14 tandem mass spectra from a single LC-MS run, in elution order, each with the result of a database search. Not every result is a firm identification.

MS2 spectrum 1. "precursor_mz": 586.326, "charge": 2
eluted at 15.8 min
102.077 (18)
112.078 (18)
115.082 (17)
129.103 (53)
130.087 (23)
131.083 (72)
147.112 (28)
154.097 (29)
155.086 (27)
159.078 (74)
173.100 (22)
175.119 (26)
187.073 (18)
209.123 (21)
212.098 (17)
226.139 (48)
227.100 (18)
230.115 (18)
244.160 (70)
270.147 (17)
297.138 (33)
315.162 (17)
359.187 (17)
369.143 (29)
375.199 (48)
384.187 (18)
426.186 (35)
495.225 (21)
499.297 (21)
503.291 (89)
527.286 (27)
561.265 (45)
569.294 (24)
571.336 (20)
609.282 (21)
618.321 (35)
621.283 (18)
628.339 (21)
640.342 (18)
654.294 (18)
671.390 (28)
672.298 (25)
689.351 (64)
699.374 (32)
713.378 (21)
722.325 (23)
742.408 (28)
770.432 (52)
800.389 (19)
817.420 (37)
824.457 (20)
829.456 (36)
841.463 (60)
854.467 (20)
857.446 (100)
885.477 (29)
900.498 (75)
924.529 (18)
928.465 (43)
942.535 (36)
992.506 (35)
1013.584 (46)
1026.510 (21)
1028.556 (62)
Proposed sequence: SAATAIRGEAPK (prob. 90%)
Assigned peaks:
147.112 → y1
942.535 → y9
1013.584 → y10
159.078 → b2
230.115 → b3
671.390 → b7
857.446 → b9
129.103 → y1-H2O
130.087 → y1-NH3
640.342 → y6-NH3
824.457 → y8-NH3
924.529 → y9-H2O
384.187 → b5-H2O
131.083 → a2
829.456 → a9

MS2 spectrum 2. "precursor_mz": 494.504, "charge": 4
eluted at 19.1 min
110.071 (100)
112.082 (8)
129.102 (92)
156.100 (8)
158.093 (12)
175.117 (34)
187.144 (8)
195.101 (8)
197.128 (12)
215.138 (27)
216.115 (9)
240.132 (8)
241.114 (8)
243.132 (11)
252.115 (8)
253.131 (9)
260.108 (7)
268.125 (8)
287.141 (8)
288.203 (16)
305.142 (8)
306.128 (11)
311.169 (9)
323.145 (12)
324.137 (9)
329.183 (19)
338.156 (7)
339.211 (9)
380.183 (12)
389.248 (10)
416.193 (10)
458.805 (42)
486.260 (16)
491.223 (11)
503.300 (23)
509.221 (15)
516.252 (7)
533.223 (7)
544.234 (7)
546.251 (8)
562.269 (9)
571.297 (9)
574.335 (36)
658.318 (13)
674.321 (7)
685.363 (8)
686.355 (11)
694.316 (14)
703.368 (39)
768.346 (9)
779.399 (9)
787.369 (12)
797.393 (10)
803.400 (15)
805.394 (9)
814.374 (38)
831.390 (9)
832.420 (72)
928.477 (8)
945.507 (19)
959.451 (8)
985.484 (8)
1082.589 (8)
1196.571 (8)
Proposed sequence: AKEIEHANHIEEANTLR (prob. 98%)
Assigned peaks:
175.117 → y1
288.203 → y2
389.248 → y3
503.300 → y4
574.335 → y5
703.368 → y6
832.420 → y7
945.507 → y8
329.183 → b3
779.399 → b7
158.093 → y1-NH3
486.260 → y4-NH3
685.363 → y6-H2O
686.355 → y6-NH3
928.477 → y8-NH3
311.169 → b3-H2O
187.144 → int TL-CO
197.128 → int TL-H2O
215.138 → int TL
323.145 → int HAN
110.071 → immonium H

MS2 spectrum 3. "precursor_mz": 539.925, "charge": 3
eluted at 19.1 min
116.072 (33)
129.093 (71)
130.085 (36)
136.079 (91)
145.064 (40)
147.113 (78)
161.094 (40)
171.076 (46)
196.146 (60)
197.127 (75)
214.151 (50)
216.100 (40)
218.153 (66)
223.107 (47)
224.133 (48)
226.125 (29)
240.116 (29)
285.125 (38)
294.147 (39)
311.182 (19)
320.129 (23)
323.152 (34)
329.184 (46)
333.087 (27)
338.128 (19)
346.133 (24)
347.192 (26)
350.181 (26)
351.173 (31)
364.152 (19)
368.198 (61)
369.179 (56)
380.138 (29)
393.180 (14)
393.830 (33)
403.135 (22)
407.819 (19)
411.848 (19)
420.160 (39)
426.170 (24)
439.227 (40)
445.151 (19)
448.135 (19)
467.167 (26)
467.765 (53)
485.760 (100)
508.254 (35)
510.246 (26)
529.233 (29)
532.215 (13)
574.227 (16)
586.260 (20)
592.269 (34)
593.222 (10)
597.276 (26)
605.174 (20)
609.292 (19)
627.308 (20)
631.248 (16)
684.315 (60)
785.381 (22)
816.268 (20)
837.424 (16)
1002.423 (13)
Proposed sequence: QLSGASTTSTSSYEAK (prob. 99%)
Assigned peaks:
147.113 → y1
218.153 → y2
347.192 → y3
510.246 → y4
597.276 → y5
684.315 → y6
785.381 → y7
329.184 → b3
130.085 → y1-NH3
529.233 → y10-NH3^2
368.198 → b4-H2O
369.179 → b4-NH3
439.227 → b5-H2O
627.308 → b7-H2O
214.151 → a2
216.100 → int SGA
364.152 → int YEA
136.079 → immonium Y

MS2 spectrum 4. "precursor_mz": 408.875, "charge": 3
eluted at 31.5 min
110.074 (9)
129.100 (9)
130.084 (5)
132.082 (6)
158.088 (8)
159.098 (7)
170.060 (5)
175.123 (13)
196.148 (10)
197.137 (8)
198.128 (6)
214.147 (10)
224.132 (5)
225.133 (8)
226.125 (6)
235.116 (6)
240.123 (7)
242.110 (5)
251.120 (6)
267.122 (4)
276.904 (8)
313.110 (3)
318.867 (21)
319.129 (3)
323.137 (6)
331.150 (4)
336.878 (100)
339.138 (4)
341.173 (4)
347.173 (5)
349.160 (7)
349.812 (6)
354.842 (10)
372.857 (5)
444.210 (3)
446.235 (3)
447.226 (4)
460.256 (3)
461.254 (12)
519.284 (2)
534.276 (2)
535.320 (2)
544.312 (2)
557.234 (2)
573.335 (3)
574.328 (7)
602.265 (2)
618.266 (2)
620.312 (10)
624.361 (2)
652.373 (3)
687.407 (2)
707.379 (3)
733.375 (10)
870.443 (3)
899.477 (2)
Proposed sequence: WAPHLSSPSSR (prob. 90%)
Assigned peaks:
446.235 → y4
733.375 → y7
870.443 → y8
110.074 → immonium H

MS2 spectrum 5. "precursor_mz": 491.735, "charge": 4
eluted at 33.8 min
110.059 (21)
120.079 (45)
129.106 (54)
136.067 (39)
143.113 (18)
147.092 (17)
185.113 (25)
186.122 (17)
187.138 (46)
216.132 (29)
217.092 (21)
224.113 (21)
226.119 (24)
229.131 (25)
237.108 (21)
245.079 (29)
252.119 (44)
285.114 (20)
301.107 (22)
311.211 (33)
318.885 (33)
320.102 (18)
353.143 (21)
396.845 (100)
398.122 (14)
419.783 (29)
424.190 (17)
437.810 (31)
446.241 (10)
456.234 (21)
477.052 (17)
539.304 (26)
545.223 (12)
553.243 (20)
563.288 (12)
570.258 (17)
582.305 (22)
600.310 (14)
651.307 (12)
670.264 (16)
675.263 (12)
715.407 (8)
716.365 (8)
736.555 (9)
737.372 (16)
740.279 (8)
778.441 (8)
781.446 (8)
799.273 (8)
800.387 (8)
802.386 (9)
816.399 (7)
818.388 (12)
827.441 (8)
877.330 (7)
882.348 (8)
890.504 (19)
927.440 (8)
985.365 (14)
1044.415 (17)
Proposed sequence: SKLM[Oxidation]SADEAAQFVNHGDK (prob. 60%)
Assigned peaks:
570.258 → y5
816.399 → y7
216.132 → b2
563.288 → b5
553.243 → y5-NH3
927.440 → y8-NH3
311.211 → b3-H2O
120.079 → immonium F

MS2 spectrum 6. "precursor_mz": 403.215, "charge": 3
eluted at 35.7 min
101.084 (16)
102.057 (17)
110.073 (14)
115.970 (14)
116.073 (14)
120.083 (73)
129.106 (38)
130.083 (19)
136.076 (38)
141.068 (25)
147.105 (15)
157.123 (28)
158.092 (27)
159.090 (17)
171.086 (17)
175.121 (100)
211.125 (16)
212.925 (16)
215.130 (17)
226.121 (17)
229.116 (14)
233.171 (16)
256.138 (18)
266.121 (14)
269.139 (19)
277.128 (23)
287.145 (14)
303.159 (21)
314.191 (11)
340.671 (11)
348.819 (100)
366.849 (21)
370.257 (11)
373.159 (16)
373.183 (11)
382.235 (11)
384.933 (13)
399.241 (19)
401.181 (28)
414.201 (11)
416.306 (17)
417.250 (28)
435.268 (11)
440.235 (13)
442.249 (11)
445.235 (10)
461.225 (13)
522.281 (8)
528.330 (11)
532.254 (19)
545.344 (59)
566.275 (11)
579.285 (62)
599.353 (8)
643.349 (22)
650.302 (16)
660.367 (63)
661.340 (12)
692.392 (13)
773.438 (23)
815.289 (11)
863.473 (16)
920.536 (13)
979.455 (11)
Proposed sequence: TGEFIDERIK (prob. 98%)
Assigned peaks:
416.306 → y3
545.344 → y4
660.367 → y5
773.438 → y6
920.536 → y7
643.349 → y5-NH3
141.068 → b2-H2O
401.181 → int DER
102.057 → immonium E
120.083 → immonium F

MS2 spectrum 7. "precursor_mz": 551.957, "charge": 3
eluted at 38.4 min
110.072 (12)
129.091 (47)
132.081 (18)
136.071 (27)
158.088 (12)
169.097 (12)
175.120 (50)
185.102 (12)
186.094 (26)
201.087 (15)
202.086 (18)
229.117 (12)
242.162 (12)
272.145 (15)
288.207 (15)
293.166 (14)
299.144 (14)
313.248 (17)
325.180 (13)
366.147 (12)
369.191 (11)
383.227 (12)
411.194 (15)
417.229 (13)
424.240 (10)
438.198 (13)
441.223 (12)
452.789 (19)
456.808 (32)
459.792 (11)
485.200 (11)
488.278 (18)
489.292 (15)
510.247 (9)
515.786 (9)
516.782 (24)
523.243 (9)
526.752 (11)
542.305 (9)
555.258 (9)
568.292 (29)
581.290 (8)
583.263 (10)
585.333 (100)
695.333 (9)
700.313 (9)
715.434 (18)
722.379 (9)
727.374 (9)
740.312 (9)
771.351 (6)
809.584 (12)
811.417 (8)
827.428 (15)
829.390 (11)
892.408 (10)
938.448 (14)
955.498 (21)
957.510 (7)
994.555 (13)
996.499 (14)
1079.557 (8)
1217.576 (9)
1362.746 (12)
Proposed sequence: LANSEAIGAGGQPAELR (prob. 90%)
Assigned peaks:
175.120 → y1
288.207 → y2
488.278 → y4
585.333 → y5
293.166 → y5^2
955.498 → y10
827.428 → b9
441.223 → y9-NH3^2

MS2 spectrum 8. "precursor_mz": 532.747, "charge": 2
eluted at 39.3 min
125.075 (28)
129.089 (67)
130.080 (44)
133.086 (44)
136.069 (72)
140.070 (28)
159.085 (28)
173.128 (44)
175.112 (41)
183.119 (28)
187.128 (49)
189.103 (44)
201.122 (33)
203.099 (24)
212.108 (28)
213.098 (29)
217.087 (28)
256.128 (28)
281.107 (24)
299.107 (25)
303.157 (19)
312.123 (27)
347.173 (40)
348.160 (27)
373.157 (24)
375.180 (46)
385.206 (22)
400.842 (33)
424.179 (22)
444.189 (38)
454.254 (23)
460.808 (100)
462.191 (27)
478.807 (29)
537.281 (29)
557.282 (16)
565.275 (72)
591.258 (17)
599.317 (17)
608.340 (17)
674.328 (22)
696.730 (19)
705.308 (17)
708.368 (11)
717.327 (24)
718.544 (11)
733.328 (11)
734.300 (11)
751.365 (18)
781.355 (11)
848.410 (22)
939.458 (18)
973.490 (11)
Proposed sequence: TDPWTMSAR (prob. 90%)
Assigned peaks:
565.275 → y5
751.365 → y6
848.410 → y7

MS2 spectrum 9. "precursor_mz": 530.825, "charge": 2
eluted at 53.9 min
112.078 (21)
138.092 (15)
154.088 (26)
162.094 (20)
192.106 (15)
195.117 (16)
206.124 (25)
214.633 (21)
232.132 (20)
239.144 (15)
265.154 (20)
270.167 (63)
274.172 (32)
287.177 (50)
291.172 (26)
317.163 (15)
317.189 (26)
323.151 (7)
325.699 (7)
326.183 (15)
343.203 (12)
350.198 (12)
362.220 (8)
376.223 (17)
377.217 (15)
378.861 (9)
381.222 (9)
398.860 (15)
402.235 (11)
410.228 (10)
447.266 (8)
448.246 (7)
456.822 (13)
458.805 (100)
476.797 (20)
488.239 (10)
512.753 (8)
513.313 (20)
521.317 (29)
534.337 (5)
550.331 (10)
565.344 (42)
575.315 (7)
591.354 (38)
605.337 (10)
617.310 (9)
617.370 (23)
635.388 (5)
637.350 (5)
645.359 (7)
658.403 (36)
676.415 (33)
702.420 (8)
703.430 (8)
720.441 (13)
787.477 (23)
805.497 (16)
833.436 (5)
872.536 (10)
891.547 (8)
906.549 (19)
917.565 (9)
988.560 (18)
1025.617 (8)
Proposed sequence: TLKIGTRGSK (prob. 90%)
Assigned peaks:
291.172 → y3
447.266 → y4
605.337 → y6

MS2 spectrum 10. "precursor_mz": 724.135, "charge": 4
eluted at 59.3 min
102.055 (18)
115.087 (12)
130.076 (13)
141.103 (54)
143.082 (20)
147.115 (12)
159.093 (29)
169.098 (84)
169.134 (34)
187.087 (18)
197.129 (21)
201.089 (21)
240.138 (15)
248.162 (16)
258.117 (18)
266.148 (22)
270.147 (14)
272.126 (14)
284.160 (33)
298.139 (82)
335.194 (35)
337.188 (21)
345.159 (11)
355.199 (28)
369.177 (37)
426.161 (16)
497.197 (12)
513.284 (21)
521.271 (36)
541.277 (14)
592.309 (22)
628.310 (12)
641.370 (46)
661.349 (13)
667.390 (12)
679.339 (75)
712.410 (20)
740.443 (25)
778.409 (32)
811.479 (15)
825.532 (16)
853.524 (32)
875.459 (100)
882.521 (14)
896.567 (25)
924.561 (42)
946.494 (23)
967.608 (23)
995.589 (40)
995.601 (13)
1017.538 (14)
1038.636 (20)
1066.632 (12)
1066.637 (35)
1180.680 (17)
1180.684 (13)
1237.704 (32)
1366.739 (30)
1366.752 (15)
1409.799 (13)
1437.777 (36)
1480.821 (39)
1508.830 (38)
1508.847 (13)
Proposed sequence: IRKQDVLAAANGEAAPAEAAAPVSAWSTK (prob. 99%)
Assigned peaks:
147.115 → y1
248.162 → y2
335.194 → y3
521.271 → y4
592.309 → y5
679.339 → y6
778.409 → y7
875.459 → y8
946.494 → y9
1017.538 → y10
641.370 → b5
740.443 → b6
853.524 → b7
924.561 → b8
995.601 → b9
1066.637 → b10
1180.680 → b11
1237.704 → b12
1366.739 → b13
1437.777 → b14
1508.830 → b15
159.093 → y3-H2O^2
825.532 → a7
896.567 → a8
967.608 → a9
1038.636 → a10
1480.821 → a15
115.087 → int AA-CO
141.103 → int AP-CO
143.082 → int AA
169.098 → int AP
169.134 → int PV-CO
197.129 → int PV
201.089 → int EA
266.148 → int PVS-H2O
272.126 → int EAA
284.160 → int PVS
298.139 → int PAE
355.199 → int APVS
369.177 → int EAAP
541.277 → int PVSAW
628.310 → int PVSAWS
102.055 → immonium E

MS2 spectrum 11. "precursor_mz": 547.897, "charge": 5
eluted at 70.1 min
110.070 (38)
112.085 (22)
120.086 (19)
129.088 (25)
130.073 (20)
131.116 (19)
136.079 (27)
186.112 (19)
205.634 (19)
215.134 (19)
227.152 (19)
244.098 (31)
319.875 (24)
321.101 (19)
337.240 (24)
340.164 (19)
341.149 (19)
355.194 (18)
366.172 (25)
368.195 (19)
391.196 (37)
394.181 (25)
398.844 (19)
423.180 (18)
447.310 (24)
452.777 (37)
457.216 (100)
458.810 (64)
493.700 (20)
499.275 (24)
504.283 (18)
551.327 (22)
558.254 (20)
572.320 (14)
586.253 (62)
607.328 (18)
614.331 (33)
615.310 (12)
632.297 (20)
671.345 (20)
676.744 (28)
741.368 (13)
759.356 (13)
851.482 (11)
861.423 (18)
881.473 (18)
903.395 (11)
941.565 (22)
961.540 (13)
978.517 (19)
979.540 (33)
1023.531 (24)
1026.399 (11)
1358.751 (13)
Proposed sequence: RANDEIPDQLLILEHPSVYTAGKR (prob. 60%)
Assigned peaks:
881.473 → y8
978.517 → y9
457.216 → b4
586.253 → b5
961.540 → y17-H2O^2
110.070 → immonium H
136.079 → immonium Y

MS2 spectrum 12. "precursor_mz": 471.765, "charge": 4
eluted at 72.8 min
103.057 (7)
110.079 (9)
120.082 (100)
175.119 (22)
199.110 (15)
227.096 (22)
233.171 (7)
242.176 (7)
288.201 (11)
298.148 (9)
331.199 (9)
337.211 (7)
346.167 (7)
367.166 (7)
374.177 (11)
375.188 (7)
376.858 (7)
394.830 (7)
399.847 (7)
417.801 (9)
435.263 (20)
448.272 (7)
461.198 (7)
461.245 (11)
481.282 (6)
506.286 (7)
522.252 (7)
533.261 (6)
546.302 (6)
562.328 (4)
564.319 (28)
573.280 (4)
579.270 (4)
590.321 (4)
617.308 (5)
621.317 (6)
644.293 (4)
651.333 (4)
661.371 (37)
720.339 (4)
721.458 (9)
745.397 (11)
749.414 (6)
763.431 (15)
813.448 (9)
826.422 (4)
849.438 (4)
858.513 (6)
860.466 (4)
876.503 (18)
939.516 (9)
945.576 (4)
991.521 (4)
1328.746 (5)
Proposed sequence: IKHPEASIIFSPEFLR (prob. 90%)
Assigned peaks:
175.119 → y1
288.201 → y2
435.263 → y3
564.319 → y4
661.371 → y5
876.503 → b8
546.302 → y4-H2O
991.521 → y8-NH3
745.397 → b7-H2O
120.082 → immonium F

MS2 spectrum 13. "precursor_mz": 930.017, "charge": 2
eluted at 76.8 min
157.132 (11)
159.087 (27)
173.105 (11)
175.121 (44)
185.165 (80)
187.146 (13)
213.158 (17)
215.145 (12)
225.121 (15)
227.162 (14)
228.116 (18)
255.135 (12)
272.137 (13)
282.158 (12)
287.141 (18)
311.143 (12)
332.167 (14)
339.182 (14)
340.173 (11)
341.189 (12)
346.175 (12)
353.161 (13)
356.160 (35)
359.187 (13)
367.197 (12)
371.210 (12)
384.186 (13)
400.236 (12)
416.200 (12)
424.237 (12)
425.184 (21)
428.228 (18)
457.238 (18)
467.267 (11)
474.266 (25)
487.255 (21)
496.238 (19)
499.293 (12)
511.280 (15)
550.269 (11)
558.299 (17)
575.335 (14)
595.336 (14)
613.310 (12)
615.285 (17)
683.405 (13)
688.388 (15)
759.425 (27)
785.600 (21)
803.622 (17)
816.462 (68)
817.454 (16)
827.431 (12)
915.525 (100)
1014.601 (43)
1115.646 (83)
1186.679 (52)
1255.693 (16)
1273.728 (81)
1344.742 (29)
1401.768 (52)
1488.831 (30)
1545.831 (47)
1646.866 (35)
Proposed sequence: VITGSGASATVVGALTGLER (prob. 99%)
Assigned peaks:
175.121 → y1
474.266 → y4
688.388 → y6
759.425 → y7
816.462 → y8
915.525 → y9
1014.601 → y10
1115.646 → y11
1186.679 → y12
1273.728 → y13
1344.742 → y14
1401.768 → y15
1488.831 → y16
1545.831 → y17
1646.866 → y18
213.158 → b2
457.238 → y4-NH3
558.299 → y5-NH3
499.293 → y10-NH3^2
1255.693 → y13-H2O
827.431 → b10-H2O
185.165 → a2

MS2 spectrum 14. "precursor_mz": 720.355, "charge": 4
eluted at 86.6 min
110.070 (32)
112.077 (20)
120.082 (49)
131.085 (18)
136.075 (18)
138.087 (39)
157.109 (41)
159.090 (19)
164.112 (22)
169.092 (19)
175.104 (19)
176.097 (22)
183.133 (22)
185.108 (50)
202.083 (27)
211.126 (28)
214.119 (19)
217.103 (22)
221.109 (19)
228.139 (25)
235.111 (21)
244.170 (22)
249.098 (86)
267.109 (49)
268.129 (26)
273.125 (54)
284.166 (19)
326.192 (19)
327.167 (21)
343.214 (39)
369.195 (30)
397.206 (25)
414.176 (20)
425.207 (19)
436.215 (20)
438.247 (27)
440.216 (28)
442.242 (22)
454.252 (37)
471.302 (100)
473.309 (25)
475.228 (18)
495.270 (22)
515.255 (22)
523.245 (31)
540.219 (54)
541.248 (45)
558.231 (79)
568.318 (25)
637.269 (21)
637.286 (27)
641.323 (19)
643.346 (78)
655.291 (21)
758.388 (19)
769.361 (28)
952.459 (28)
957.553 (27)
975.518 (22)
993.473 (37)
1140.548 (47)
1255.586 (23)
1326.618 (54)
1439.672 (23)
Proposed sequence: EHFGSPITTVVNSALADFSFDGDARPK (prob. 90%)
Assigned peaks:
244.170 → y2
471.302 → y4
643.346 → y6
758.388 → y7
267.109 → b2
414.176 → b3
558.231 → b5
655.291 → b6
568.318 → y5-H2O
249.098 → b2-H2O
540.219 → b5-H2O
637.269 → b6-H2O
952.459 → b9-H2O
110.070 → immonium H
120.082 → immonium F

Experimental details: Sample origin: Corynebacterium glutamicum ATCC 13032. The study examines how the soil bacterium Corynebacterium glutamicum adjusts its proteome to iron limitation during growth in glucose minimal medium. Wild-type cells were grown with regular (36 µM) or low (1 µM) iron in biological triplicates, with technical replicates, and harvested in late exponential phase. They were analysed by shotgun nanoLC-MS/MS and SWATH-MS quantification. Cells disrupted by bead beating; soluble proteins digested in solution with trypsin; ultrafiltered through a 10 kDa filter; nanoLC-MS/MS shotgun (DDA) and SWATH-MS on a TripleTOF 6600. Experimental condition: strain: ATCC 13032; genotype: wild type; material: cells; medium: glucose minimal medium; time: late exponential phase; treatment: regular iron; dose: 36 µM iron. Protease for the digest: trypsin. Measurements were performed with TripleTOF 6600 as the instrument.